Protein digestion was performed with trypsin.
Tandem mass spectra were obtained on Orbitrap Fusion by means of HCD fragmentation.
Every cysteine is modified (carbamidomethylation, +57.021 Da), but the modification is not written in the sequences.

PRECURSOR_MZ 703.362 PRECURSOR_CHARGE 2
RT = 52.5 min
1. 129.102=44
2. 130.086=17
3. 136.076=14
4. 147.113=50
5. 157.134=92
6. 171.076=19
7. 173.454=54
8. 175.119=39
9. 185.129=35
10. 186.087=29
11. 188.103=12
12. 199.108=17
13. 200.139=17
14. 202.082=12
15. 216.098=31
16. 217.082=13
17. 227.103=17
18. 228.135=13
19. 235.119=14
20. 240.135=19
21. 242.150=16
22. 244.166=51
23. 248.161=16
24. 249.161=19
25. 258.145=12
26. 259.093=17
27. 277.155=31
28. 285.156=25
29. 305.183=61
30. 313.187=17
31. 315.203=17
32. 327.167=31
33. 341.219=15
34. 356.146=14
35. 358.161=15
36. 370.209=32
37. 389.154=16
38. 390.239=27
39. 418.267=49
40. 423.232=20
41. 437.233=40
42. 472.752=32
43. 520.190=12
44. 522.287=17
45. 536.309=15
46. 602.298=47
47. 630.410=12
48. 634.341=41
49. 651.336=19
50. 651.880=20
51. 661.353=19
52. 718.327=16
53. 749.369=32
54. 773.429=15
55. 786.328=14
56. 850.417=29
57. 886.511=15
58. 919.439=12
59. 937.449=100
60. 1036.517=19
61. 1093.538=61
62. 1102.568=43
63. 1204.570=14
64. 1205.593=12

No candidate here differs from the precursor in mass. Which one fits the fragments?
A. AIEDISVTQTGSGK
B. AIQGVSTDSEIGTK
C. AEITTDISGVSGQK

The answer is AIQGVSTDSEIGTK, option B.

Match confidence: very high, 99%
Peaks accounted for: y(1) at 147.113; y(2) at 248.161; y(3) at 305.183; y(4) at 418.267; y(6) at 634.341; y(7) at 749.369; y(8) at 850.417; y(9) at 937.449; y(10) at 1036.517; y(11) at 1093.538; b(2) at 185.129; b(3) at 313.187; b(4) at 370.209; y(1)-H2O at 129.102; y(1)-NH3 at 130.086; y(9)-H2O at 919.439; y(12)-NH3 at 1204.570; y(12)-H2O²⁺ at 602.298; a(2) at 157.134; int. QG at 186.087; int. TD at 217.082; int. IQ at 242.150; int. QGV at 285.156